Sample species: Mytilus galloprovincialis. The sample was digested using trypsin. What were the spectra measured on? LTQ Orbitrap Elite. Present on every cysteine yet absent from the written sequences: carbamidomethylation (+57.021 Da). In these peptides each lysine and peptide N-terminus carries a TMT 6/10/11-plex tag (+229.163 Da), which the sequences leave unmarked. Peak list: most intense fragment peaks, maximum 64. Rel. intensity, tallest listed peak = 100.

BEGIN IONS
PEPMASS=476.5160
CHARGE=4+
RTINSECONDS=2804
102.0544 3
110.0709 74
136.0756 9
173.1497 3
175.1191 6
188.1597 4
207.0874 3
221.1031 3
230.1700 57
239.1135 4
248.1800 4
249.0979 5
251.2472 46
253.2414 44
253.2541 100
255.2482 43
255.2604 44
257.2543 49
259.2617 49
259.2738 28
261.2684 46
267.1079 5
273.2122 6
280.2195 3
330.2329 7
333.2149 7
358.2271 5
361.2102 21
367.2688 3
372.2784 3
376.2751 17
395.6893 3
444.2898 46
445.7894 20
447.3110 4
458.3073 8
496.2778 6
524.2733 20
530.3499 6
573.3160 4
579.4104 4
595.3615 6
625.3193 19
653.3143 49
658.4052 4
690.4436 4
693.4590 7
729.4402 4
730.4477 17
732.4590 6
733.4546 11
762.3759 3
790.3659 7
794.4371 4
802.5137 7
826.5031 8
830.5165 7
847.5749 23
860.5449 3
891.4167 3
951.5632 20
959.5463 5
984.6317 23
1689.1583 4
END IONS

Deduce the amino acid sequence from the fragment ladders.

The precursor at m/z 476.5160 with charge 4+ has a neutral mass of 1902.035 Da.

Take water plus a proton (19.018) as the start and read the y series from the C-terminus:
y1 376.2751: +357.2573 = K(+229.16)
y3 847.5749: +471.2998 = tentatively K(+229.16) + N, order unknown
y4 984.6317: +137.0568 = H
Remainder from the last y ion to MH+: 918.41 = a gap (residues unknown)

The b-ion series, read from the N-terminus, with a start of 1.007 (one proton):
b1 361.2102: +360.2029 = M with the terminal +229.16
b2 524.2733: +163.0631 = Y
b3 653.3143: +129.0410 = E
b4 790.3659: +137.0516 = H

b 790.3659 plus y 984.6317 differs from the neutral mass plus two protons by 129.05 = E

Result: MYEHEH[471.2998]K, incomplete where a mass is shown.

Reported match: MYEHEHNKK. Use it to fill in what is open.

471.2998 = NK(tmt) (calculated 471.301)
The peptide's calculated mass is 1902.039 Da.

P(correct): 0.99
Interpreted peaks:
102.0544	imm E
110.0709	imm H
136.0756	imm Y
230.1700	whole tag
333.2149	a1+
361.2102	b1+
367.2688	y2++
376.2751	y1+
395.6893	b4++
496.2778	a2+
524.2733	b2+
625.3193	a3+
653.3143	b3+
762.3759	a4+
790.3659	b4+
847.5749	y3+
984.6317	y4+